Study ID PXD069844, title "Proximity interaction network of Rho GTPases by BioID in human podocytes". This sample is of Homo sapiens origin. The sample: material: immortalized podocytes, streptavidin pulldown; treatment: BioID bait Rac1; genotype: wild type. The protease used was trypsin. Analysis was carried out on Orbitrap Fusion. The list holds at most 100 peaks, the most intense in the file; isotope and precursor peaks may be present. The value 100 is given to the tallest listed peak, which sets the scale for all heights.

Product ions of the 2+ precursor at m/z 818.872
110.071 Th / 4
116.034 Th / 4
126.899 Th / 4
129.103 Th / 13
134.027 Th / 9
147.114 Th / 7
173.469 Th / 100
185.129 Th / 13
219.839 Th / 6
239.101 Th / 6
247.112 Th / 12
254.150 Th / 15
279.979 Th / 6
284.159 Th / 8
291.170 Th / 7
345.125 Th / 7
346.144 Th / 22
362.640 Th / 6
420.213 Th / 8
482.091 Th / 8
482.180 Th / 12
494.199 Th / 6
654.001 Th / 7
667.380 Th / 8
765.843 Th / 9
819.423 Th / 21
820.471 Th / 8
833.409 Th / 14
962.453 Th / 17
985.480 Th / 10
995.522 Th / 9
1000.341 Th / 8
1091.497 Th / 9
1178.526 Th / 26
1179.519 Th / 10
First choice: LAC(cm)LSEEGNEIESGK
Match confidence: confident, 99%
Formula: C66H109N17O29S
Calculated mass: 1635.7298 Da
Share of listed intensity explained: 31%
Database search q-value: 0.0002
Protein: Exosome complex exonuclease RRP44 (DIS3, Q9Y2L1)
Protein positions: 211-225
Species: Homo sapiens
Neutral mass: 1635.729 Da
Order not shown by the fragments: L1-A2, G8-I11, S13-G14
Annotated peaks:
- y1, 147.11
- y3, 291.17
- y4, 420.21
- y8, 833.41
- y9, 962.45
- y10, 1091.50
- y11, 1178.53
- b2, 185.13
- b3, 346.14
- y1-H2O, 129.10